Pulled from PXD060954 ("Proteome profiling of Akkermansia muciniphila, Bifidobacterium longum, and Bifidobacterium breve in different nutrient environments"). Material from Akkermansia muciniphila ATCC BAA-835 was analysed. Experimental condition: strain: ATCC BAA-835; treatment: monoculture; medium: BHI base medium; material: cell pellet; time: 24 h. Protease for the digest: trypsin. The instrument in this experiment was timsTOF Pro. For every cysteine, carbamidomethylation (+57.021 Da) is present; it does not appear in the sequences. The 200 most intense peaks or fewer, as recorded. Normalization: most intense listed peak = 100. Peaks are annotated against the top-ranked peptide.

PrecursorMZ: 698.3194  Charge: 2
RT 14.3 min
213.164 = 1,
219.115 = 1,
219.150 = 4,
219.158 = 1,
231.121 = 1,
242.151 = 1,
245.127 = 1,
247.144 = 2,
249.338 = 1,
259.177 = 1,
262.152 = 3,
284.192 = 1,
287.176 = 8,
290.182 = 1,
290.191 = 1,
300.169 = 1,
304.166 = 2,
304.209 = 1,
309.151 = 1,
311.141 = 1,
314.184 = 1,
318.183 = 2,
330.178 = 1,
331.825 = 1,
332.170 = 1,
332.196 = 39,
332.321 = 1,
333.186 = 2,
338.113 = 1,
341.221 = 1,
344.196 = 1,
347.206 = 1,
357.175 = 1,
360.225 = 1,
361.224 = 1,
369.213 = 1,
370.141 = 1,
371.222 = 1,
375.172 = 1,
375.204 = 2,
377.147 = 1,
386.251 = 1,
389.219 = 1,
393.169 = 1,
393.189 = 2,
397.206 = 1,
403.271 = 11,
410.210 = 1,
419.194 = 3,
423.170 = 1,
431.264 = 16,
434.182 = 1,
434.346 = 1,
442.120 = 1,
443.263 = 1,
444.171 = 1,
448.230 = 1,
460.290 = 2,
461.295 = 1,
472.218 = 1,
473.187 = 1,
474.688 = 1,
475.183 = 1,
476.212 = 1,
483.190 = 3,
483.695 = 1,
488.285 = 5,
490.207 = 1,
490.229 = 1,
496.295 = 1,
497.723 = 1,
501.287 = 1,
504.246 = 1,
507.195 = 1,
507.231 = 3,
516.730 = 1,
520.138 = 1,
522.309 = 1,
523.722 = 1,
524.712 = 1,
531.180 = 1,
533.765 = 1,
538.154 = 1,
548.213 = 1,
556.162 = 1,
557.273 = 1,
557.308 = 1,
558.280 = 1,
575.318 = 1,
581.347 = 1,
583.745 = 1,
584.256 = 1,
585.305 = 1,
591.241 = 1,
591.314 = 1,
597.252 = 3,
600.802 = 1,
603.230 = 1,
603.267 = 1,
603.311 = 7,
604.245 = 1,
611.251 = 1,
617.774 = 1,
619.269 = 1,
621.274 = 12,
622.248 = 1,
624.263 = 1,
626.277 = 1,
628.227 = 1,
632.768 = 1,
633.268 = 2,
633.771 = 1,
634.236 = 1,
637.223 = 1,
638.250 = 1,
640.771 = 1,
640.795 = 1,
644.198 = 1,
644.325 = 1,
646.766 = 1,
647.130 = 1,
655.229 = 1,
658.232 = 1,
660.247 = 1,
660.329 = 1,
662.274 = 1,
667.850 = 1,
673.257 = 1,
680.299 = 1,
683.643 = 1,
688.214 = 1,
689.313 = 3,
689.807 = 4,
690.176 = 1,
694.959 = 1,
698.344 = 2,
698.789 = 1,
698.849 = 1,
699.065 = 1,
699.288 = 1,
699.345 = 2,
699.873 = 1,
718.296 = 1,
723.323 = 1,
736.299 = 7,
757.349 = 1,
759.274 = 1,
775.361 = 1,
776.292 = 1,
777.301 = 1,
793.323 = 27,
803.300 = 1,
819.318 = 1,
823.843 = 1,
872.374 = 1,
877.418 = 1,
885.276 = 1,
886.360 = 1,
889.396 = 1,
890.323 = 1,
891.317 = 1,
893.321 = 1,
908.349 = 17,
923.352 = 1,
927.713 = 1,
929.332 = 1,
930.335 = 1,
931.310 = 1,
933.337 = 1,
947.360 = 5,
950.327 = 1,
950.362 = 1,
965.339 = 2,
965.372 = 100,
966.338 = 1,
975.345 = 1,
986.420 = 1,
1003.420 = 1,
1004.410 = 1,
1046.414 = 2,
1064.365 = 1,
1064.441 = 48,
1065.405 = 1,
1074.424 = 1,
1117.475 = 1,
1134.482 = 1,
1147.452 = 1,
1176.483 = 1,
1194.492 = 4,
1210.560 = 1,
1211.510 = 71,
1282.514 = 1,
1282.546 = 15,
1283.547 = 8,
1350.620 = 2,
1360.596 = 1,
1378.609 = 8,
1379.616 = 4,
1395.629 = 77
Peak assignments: 219.150 FV-CO internal | 245.127 y2-NH3 | 247.144 FV internal | 262.152 y2 | 304.166 FVG internal | 314.184 b3-H2O | 318.183 AFV internal | 332.196 b3 | 375.204 AFVG internal | 393.189 y3 | 403.271 a4 | 419.194 FVGD internal | 431.264 b4 | 460.290 a5 | 461.295 a5+i | 483.190 y9²⁺ | 483.695 y9²⁺+i | 488.285 b5 | 490.207 y4-NH3 | 507.231 y4 | 523.722 y10-H2O²⁺ | 575.318 a6 | 585.305 b6-H2O | 597.252 y11-H2O²⁺ | 603.267 y5-H2O | 603.311 b6 | 604.245 y5-NH3 | 621.274 y5 | 632.768 y12-H2O²⁺ | 633.268 y12-NH3²⁺ | 633.771 y12-NH3²⁺+i | 660.329 b7 | 689.313 prec-H2O²⁺ | 689.807 prec-NH3²⁺ | 718.296 y6-H2O | 736.299 y6 | 757.349 b8-H2O | 775.361 b8 | 776.292 y7-NH3 | 777.301 y7-NH3+i | 793.323 y7 | 872.374 b9-NH3 | 889.396 b9 | 908.349 y8 | 947.360 y9-H2O | 965.372 y9 | 986.420 b10-NH3 | 1064.441 y10 | 1134.482 b11 | 1194.492 y11-NH3 | 1211.510 y11 | 1282.546 y12 | 1283.547 y12+i | 1395.629 prec
ID: IAFVGDGDNNMSR, probability 99%
Modified residues: none; Chemical formula: C57H90N18O21S; Theoretical neutral mass: 1394.6249 Da; Error: -0.4 ppm; Backbone bonds with an ion: 11 of 12; Order not fixed by the main ion series: S12-R13